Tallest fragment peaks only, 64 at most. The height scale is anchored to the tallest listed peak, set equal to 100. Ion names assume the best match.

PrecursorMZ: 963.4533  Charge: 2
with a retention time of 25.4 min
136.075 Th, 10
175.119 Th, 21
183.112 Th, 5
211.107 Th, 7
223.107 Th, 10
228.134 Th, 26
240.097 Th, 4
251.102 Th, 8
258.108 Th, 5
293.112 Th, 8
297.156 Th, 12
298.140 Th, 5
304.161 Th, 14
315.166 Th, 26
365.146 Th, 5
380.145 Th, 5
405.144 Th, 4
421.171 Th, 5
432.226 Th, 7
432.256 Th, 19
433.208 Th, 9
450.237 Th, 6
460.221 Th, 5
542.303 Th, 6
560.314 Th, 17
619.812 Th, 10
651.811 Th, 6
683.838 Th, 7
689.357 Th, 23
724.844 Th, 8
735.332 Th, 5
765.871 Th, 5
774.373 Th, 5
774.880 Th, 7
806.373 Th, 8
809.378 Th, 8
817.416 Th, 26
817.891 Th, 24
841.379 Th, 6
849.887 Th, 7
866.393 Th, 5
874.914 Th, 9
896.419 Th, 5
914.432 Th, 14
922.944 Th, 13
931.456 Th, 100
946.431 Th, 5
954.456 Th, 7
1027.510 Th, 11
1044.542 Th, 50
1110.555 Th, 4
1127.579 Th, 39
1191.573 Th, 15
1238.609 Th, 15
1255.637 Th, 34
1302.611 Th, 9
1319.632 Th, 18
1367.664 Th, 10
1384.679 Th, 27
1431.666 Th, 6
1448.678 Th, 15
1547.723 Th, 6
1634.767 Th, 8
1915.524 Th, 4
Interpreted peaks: immonium Y 136.075, y1 175.119, b2-NH3 211.107, internal SY-CO 223.107, b2 228.134, internal EQ-H2O 240.097, internal SY 251.102, internal EQ 258.108, internal YE 293.112, b3-H2O 297.156, b3-NH3 298.140, y2 304.161, b3 315.166, internal NSY 365.146, internal SYE 380.145, internal EQM[+15.9949] 405.144, internal YEQ 421.171, y3 432.256, b4-H2O 460.221, y4-H2O 542.303, y4 560.314, y10-NH3²⁺ 651.811, y5 689.357, y11²⁺ 724.844, b6 735.332, y12-CH4SO²⁺ 774.373, y12-CH4SO²⁺ M+1 774.880, y12²⁺ 806.373, y6 817.416, y13-CH4SO²⁺ 817.891, y13-NH3²⁺ 841.379, y13²⁺ 849.887, y7-NH3 914.432, y7 931.456, precursor-H2O²⁺ 954.456, y8-NH3 1027.510, y8 1044.542, y9-CH4SO 1127.579, y9 1191.573, y10-CH4SO 1255.637, y10-NH3 1302.611, y10 1319.632, y11-CH4SO 1384.679, y11 1448.678, y13-CH4SO 1634.767
Top hit: LNSYEQM[+15.9949]LNQEQKER
Confidence in the match: secure
Mods: oxidation on M7 | Elemental formula: C79H128N24O30S | Calculated mass: 1924.8949 Da | Error: -1.5 ppm | Observed mass: 1924.892 Da | Order taken from the database: L1-N2

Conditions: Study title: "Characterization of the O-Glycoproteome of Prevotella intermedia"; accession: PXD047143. Species of origin: Prevotella intermedia ATCC 25611 = DSM 20706. Digest: trypsin. The mass spectrometer was Orbitrap Fusion Lumos.